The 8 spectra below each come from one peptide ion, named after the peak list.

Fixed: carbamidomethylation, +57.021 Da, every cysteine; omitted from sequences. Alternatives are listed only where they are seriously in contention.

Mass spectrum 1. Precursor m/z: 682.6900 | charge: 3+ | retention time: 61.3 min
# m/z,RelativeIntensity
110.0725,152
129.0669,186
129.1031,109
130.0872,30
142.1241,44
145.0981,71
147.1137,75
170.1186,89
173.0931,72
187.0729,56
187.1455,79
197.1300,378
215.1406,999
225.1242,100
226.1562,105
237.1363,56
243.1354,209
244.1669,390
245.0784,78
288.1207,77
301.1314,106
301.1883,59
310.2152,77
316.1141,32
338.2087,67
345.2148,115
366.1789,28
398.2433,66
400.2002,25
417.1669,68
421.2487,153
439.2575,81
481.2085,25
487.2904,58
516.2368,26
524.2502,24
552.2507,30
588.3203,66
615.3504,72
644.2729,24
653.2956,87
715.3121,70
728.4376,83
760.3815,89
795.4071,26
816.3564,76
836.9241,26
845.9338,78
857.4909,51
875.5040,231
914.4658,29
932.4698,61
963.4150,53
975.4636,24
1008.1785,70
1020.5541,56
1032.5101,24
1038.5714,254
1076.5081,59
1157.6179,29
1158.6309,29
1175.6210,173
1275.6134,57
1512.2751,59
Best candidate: EIITADEVHYFLQAATPK
ID confidence: 0.99
Calculated mass: 2045.0470 Da
Share of listed intensity explained: 70%
Bond coverage: 12 of 17
Order taken from the database: E1-I2, A5-V8
Fragment assignments: {"imm(H)": 110.0725, "y1-H2O": 129.1031, "y1-NH3": 130.0872, "internal-TA-CO": 145.0981, "y1": 147.1137, "internal-TA": 173.0931, "internal-AD": 187.0729, "a2": 215.1406, "b2-H2O": 225.1242, "y2-H2O": 226.1562, "internal-VH": 237.1363, "b2": 243.1354, "y2": 244.1669, "internal-DE": 245.0784, "internal-TAD": 288.1207, "internal-HY": 301.1314, "internal-ADE": 316.1141, "b3-H2O": 338.2087, "y3": 345.2148, "internal-EVH": 366.1789, "y4-H2O": 398.2433, "internal-VHY": 400.2002, "internal-TADE": 417.1669, "b4-H2O": 439.2575, "internal-DEVH": 481.2085, "y5": 487.2904, "y10(2+)": 588.3203, "y6": 615.3504, "y7": 728.4376, "y14(2+)": 795.4071, "y15-H2O(2+)": 836.9241, "y15(2+)": 845.9338, "y8-H2O": 857.4909, "y8": 875.5040, "y9-H2O": 1020.5541, "y9": 1038.5714, "y10-H2O": 1157.6179, "y10-H2O M+1": 1158.6309, "y10": 1175.6210}

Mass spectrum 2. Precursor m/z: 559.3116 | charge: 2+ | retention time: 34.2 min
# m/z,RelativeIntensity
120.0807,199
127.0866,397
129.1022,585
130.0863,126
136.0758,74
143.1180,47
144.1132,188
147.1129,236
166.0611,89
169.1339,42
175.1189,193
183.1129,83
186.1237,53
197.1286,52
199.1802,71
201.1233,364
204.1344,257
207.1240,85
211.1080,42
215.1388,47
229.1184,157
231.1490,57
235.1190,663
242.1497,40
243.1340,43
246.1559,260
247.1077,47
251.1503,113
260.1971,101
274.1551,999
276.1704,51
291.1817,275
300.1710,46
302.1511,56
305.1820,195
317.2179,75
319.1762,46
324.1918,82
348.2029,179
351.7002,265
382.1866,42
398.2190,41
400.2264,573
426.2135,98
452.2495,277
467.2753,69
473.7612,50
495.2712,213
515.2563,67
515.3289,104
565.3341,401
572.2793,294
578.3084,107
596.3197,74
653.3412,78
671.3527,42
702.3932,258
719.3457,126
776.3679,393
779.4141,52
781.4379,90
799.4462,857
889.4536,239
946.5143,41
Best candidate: (+43.01)-KFPHLFTGK
ID confidence: 0.99
Calculated mass: 1116.6080 Da
Share of listed intensity explained: 49%
Bond coverage: 8 of 8
Order taken from the database: none
Fragment assignments: {"imm(F)": 120.0807, "y1-H2O": 129.1022, "y1-NH3": 130.0863, "a1": 144.1132, "y1": 147.1129, "y2-H2O": 186.1237, "y2": 204.1344, "a2": 291.1817, "b2-NH3": 302.1511, "y3": 305.1820, "b2": 319.1762, "internal-PHL": 348.2029, "y6(2+)": 351.7002, "internal-FPH": 382.1866, "b3-H2O": 398.2190, "y7(2+)": 400.2264, "y4": 452.2495, "y8(2+)": 473.7612, "internal-FPHL": 495.2712, "y5": 565.3341, "internal-PHLFT": 596.3197, "internal-PHLFTG": 653.3412, "y6": 702.3932, "y7-H2O": 781.4379, "y7": 799.4462, "y8": 946.5143}

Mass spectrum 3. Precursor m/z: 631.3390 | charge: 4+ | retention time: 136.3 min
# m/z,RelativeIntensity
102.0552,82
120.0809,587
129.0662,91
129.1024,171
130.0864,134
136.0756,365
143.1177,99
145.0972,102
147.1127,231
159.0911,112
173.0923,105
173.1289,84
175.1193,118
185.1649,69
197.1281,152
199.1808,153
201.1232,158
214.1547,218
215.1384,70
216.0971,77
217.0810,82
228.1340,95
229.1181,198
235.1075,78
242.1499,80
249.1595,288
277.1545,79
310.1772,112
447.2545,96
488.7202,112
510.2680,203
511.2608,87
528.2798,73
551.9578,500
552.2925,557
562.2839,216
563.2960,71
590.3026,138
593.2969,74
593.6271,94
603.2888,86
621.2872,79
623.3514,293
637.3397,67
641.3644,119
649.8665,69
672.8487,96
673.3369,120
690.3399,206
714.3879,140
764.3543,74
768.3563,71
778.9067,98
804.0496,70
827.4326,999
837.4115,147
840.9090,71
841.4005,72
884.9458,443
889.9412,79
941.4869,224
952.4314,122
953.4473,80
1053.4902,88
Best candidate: QIATGGIIDPEESHRLPVEVAYK
ID confidence: 0.90
Calculated mass: 2521.3177 Da
Share of listed intensity explained: 61%
Bond coverage: 10 of 22
Order taken from the database: Q1-I2, A3-G6, S13-A21
Fragment assignments: {"imm(E)": 102.0552, "y1-H2O": 129.1024, "y1-NH3": 130.0864, "imm(Y)": 136.0756, "internal-AT-CO": 145.0972, "y1": 147.1127, "internal-AT": 173.0923, "internal-PV": 197.1281, "internal-ID-CO": 201.1232, "a2": 214.1547, "internal-TGG": 216.0971, "internal-ES": 217.0810, "internal-GGI": 228.1340, "internal-ID": 229.1181, "internal-AY": 235.1075, "b2": 242.1499, "y2": 310.1772, "b6-H2O": 510.2680, "b6": 528.2798, "y14(3+)": 551.9578, "y14(3+) M+1": 552.2925, "y15(3+)": 590.3026, "b7-H2O": 623.3514, "b7": 641.3644, "y11(2+)": 649.8665, "y12(2+)": 714.3879, "y13(2+)": 778.9067, "y14(2+)": 827.4326, "y15(2+)": 884.9458, "y16(2+)": 941.4869}

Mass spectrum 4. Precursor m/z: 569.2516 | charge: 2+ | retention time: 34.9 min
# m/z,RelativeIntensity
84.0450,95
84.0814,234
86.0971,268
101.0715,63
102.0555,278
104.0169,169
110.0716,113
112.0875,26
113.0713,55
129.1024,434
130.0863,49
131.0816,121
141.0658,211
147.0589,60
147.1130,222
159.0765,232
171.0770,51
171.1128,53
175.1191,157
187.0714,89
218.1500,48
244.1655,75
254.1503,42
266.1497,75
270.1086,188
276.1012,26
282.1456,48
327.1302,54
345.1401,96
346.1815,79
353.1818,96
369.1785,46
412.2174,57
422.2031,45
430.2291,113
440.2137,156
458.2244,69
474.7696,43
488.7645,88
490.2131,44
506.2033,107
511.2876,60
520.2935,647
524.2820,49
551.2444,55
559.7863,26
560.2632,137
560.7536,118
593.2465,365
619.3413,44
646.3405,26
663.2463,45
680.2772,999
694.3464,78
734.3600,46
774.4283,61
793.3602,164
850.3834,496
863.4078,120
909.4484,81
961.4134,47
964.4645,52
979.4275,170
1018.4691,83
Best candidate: GTEGLSSCGNR
ID confidence: 0.99
Calculated mass: 1136.4880 Da
Share of listed intensity explained: 54%
Bond coverage: 7 of 10
Order taken from the database: G1-T2, S7-C8, G9-N10
Fragment assignments: {"imm(E-H2O)": 84.0450, "imm(L/I)": 86.0971, "imm(E)": 102.0555, "imm(R-NH3)": 112.0875, "a2": 131.0816, "b2-H2O": 141.0658, "b2": 159.0765, "internal-GL": 171.1128, "y1": 175.1191, "internal-EG": 187.0714, "b3-H2O": 270.1086, "b4-H2O": 327.1302, "b4": 345.1401, "y3": 346.1815, "a5": 430.2291, "b5-H2O": 440.2137, "b5": 458.2244, "y9(2+)": 490.2131, "y5": 593.2465, "y6-NH3": 663.2463, "y6": 680.2772, "y7": 793.3602, "y8": 850.3834, "y9-H2O": 961.4134, "y9": 979.4275}

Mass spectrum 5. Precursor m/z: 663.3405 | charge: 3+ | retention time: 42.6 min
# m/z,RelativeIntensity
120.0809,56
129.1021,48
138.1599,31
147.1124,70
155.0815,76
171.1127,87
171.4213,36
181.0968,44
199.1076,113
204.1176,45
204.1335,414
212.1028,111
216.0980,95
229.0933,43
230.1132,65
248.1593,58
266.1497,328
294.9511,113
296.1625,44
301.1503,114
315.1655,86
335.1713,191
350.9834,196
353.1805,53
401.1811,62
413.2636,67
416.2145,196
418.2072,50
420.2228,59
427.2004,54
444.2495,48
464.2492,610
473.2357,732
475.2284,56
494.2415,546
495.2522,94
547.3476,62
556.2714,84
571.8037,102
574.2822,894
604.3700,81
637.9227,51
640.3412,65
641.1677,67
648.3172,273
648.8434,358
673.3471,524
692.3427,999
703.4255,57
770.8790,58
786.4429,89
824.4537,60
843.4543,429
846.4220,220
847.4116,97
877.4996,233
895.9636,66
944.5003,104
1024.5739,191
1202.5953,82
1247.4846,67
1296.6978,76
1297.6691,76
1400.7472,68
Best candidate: PTPPAPMPGPTTGLVTGPDGK
ID confidence: 0.99
Calculated mass: 1987.0085 Da
Share of listed intensity explained: 71%
Bond coverage: 14 of 20
Order taken from the database: P1-T2, P4-A5, P6-M7, P8-G9, P10-T11, P18-D19
Fragment assignments: {"y1-H2O": 129.1021, "y1": 147.1124, "internal-PG": 155.0815, "a2": 171.1127, "b2-H2O": 181.0968, "b2": 199.1076, "y2": 204.1335, "internal-PPA": 266.1497, "b3": 296.1625, "y3-H2O": 301.1503, "internal-PGPT": 353.1805, "y4": 416.2145, "b5": 464.2492, "y5": 473.2357, "internal-PPAPM": 494.2415, "y6-H2O": 556.2714, "y12(2+)": 571.8037, "y6": 574.2822, "y14-NH3(2+)": 640.3412, "y14(2+)": 648.8434, "y7": 673.3471, "b7": 692.3427, "y8": 786.4429, "y9": 843.4543, "b9": 846.4220, "y10": 944.5003, "b13": 1202.5953, "y14": 1296.6978, "b14-H2O": 1297.6691}

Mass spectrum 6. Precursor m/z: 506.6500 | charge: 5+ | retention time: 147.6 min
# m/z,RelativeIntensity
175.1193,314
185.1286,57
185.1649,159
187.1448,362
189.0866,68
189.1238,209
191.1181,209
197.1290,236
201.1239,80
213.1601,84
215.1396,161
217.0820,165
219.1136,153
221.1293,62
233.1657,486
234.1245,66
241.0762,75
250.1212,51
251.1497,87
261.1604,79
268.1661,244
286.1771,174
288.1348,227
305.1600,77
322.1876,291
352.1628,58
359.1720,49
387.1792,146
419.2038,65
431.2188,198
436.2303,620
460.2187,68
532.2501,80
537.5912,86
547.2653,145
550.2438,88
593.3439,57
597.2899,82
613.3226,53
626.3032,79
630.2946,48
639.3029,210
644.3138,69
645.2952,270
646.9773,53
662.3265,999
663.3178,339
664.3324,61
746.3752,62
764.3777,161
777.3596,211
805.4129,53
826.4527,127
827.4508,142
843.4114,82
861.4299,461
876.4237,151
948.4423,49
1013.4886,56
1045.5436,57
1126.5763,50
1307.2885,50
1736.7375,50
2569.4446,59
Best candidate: TFATLSELHCDKLHVDPENFR
ID confidence: 0.90
Calculated mass: 2528.2118 Da
Share of listed intensity explained: 39%
Bond coverage: 8 of 20
Order taken from the database: T1-K12, P17-E18
Fragment assignments: {"y1": 175.1193, "a2": 221.1293, "internal-ATL-H2O": 268.1661, "internal-ATL": 286.1771, "y2-NH3": 305.1600, "y2": 322.1876, "internal-HVD": 352.1628, "y3-NH3": 419.2038, "y3": 436.2303, "y4-H2O": 547.2653, "y5-H2O": 644.3138, "y5-NH3": 645.2952, "y5": 662.3265, "y6": 777.3596, "y7": 876.4237, "y8": 1013.4886, "y9": 1126.5763}

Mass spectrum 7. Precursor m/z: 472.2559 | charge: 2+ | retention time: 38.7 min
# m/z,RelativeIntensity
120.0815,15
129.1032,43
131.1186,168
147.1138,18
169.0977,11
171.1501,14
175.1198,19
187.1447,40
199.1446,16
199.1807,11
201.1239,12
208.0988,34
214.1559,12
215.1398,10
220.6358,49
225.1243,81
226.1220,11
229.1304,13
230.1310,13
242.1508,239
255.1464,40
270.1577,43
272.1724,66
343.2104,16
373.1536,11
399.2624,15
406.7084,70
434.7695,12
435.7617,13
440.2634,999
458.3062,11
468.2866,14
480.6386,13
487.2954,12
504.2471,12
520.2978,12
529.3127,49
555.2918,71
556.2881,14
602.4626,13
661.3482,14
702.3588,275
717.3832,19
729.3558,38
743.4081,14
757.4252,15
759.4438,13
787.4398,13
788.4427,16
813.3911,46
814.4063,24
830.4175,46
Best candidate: LQFDPAPR
ID confidence: 0.99
Calculated mass: 942.4923 Da
Share of listed intensity explained: 72%
Bond coverage: 7 of 7
Order taken from the database: none
Fragment assignments: {"imm(F)": 120.0815, "internal-PA": 169.0977, "y1": 175.1198, "a2": 214.1559, "y4(2+)": 220.6358, "b2-NH3": 225.1243, "b2": 242.1508, "y2-NH3": 255.1464, "y2": 272.1724, "y3": 343.2104, "y7-H2O(2+)": 406.7084, "y4": 440.2634, "b4": 504.2471, "y5": 555.2918, "y6": 702.3588, "y7-NH3": 813.3911, "y7": 830.4175}

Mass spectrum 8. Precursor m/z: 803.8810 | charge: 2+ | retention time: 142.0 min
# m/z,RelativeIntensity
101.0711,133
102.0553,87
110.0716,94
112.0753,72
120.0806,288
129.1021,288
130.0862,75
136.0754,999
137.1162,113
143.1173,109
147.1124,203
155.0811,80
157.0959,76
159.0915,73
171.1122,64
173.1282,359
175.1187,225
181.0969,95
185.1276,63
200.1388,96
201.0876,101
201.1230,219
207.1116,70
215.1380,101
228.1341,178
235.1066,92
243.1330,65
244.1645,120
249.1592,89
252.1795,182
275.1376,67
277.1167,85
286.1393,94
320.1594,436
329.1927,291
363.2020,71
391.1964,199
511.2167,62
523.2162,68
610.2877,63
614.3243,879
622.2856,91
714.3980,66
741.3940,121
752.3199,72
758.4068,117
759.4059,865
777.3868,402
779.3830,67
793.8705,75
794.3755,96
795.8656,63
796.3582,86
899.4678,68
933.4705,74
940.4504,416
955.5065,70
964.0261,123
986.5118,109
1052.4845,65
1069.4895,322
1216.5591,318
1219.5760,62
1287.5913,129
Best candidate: GVYAFEYYPSTPGR
ID confidence: 0.99
Calculated mass: 1605.7464 Da
Share of listed intensity explained: 54%
Bond coverage: 9 of 13
Order taken from the database: G1-V2, P9-T11, P12-G13
Fragment assignments: {"imm(E)": 102.0553, "imm(F)": 120.0806, "a2": 129.1021, "imm(Y)": 136.0754, "internal-PG": 155.0811, "b2": 157.0959, "y1": 175.1187, "internal-YA-CO": 207.1116, "internal-YA": 235.1066, "internal-FE": 277.1167, "internal-PST": 286.1393, "b3": 320.1594, "y3": 329.1927, "a4": 363.2020, "b4": 391.1964, "internal-YAFE": 511.2167, "y6": 614.3243, "y7": 777.3868, "y8": 940.4504, "y9": 1069.4895, "y10": 1216.5591, "y11": 1287.5913}

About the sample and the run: Taxonomy: Homo sapiens. Fragmentation technique: HCD.